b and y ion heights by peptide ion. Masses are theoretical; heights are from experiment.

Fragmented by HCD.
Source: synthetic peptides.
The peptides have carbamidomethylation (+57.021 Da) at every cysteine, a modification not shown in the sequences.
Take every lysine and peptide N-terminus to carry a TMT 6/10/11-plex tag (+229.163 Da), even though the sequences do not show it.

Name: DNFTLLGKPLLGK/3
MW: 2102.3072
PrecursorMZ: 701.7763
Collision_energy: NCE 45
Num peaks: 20
345.197 59 b1
376.276 41 y1
433.297 77 y2
459.240 53 b2
546.381 53 y3
557.392 6 y6++
585.902 8 y7++
606.308 41 b3
642.444 9 y8++
659.465 14 y4
674.405 32 b8++
698.986 4 y9++
707.356 60 b4
722.932 3 b9++
756.518 100 y5
779.474 5 b10++
820.440 47 b5
933.524 27 b6
990.546 16 b7
1170.797 5 y7

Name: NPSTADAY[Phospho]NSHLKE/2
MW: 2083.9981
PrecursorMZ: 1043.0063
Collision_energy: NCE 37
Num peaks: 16
344.213 100 b1
441.266 6 b2
505.318 41 y2
528.298 9 b3
618.402 25 y3
629.346 11 b4
700.383 7 b5
755.461 10 y4
815.410 38 b6
842.493 12 y5
871.403 8 y13++
886.447 7 b7
956.536 5 y6
1243.519 5 b9
1270.603 14 y8
1741.800 7 y13

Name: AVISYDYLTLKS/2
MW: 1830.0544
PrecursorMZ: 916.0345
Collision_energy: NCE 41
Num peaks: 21
301.207 92 b1
400.276 100 b2
463.308 31 y2
513.360 48 b3
576.392 19 y3
600.392 34 b4
677.440 26 y4
763.455 7 b5
790.524 11 y5
863.513 4 b11++
878.482 91 b6
953.587 15 y6
1041.545 27 b7
1068.614 5 y7
1154.630 15 b8
1231.677 4 y8
1255.677 9 b9
1318.709 8 y9
1368.761 2 b10
1431.793 3 y10
1530.862 3 y11

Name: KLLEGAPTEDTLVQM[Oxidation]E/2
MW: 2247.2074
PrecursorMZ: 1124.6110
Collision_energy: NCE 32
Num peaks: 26
148.060 15 y1
295.096 79 y2
423.154 39 y3
522.223 11 y4
587.428 30 b1
634.903 12 b8++
635.307 2 y5
699.424 21 b9++
700.512 17 b2
736.355 1 y6
756.937 84 b10++
807.461 100 b11++
813.596 20 b3
864.003 54 b12++
913.537 28 b13++
942.639 28 b4
977.567 12 b14++
999.660 19 b5
1051.084 1 b15++
1070.697 55 b6
1178.525 2 y10
1268.798 3 b8
1397.840 4 b9
1512.867 6 b10
1613.915 3 b11
1726.999 3 b12

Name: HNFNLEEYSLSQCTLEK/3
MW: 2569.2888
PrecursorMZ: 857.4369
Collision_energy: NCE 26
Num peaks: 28
367.229 5 b1
371.695 14 b4++
376.276 54 y1
428.237 14 b5++
440.244 7 y5++
492.759 28 b6++
504.273 5 y6++
505.318 70 y2
557.280 100 b7++
618.402 37 y3
628.340 7 b3
638.812 41 b8++
682.328 55 b9++
719.450 67 y4
738.870 5 b10++
782.386 32 b11++
846.415 16 b12++
855.467 14 b5
879.481 75 y5
926.430 20 b13++
984.510 11 b6
1007.539 28 y6
1094.571 43 y7
1098.017 8 b16++
1113.553 18 b7
1276.616 14 b8
1294.687 5 y9
1476.732 8 b10

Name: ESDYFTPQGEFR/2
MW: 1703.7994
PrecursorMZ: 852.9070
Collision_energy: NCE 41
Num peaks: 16
175.119 40 y1
322.187 44 y2
359.213 29 b1
446.245 9 b2
508.251 7 y4
561.272 100 b3
636.310 2 y5
724.335 47 b4
733.363 26 y6
834.410 4 y7
871.404 27 b5
972.451 15 b6
981.479 5 y8
1144.542 23 y9
1346.601 5 y11
1530.695 4 b11

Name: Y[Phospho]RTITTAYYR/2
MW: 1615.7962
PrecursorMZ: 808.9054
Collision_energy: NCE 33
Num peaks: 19
175.119 100 y1
338.182 22 y2
473.200 11 b1
501.246 20 y3
558.786 7 b7++
572.283 20 y4
572.809 7 y9++
629.301 18 b2
640.318 26 b8++
673.330 20 y5
721.850 29 b9++
730.349 39 b3
774.378 31 y6
843.433 15 b4
887.462 18 y7
988.510 21 y8
1045.528 7 b6
1279.629 9 b8
1442.692 22 b9

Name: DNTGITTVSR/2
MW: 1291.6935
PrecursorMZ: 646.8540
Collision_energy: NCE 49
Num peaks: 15
175.119 100 y1
262.151 23 y2
345.197 65 b1
361.219 11 y3
459.240 26 b2
462.267 7 y4
560.288 20 b3
563.315 5 y5
617.309 79 b4
730.393 18 b5
733.420 4 y7
831.441 5 b6
834.468 2 y8
932.489 2 b7
948.511 7 y9

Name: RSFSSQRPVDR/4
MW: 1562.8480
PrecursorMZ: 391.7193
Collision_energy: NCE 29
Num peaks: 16
175.119 93 y1
237.155 29 b2++
243.637 31 y4++
290.146 22 y2
354.206 14 b4++
360.203 97 b7+++
385.717 18 y6++
389.214 25 y3
392.554 7 b8+++
397.722 38 b5++
425.577 11 b9+++
429.233 90 y7++
461.751 48 b6++
463.919 97 b10+++
486.267 100 y4
546.283 36 y9++

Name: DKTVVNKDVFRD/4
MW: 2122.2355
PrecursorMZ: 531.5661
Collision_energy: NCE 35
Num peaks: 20
134.045 2 y1
290.146 1 y2
345.197 7 b1
351.731 7 b2++
402.255 6 b3++
437.214 1 y3
451.789 12 b4++
491.652 5 b7+++
501.323 5 b5++
504.787 1 y6++
529.994 100 b8+++
536.283 29 y4
558.345 2 b6++
561.809 3 y7++
563.017 27 b9+++
593.689 11 y11+++
611.343 7 y8++
612.040 14 b10+++
660.877 2 y9++
711.401 4 y10++

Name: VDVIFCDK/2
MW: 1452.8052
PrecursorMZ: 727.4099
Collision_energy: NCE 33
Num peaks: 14
329.239 30 b1
376.276 86 y1
444.266 100 b2
491.303 13 y2
543.334 53 b3
651.333 27 y3
656.418 51 b4
798.402 57 y4
803.486 24 b5
911.486 38 y5
963.517 8 b6
1010.554 49 y6
1078.544 53 b7
1125.581 48 y7

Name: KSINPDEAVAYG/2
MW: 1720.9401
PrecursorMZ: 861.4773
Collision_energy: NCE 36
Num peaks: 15
239.103 5 y2
310.140 1 y3
557.337 50 b6++
587.428 2 b1
621.858 83 b7++
657.377 100 b8++
674.460 2 b2
706.911 28 b9++
742.430 11 b10++
787.544 3 b3
901.587 12 b4
1113.667 3 b6
1242.709 3 b7
1313.747 4 b8
1412.815 1 b9

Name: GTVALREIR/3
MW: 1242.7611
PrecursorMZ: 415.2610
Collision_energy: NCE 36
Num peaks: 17
175.119 84 y1
287.192 13 b1
288.203 22 y2
343.719 8 y5++
379.238 10 y6++
388.239 81 b2
417.246 7 y3
428.772 8 y7++
479.296 7 y8++
487.308 100 b3
535.332 8 b8++
558.345 96 b4
573.347 13 y4
671.429 23 b5
686.431 10 y5
757.468 14 y6
856.536 3 y7

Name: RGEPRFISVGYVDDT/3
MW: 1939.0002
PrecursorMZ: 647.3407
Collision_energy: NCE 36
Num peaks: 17
120.066 29 y1
235.092 19 y2
286.671 6 b3++
350.119 2 y3
386.271 6 b1
413.248 5 b5++
443.293 1 b2
486.782 3 b6++
543.325 3 b7++
572.335 21 b3
586.841 10 b8++
636.375 7 b9++
664.885 100 b10++
746.417 85 b11++
795.951 12 b12++
853.465 30 b13++
910.978 12 b14++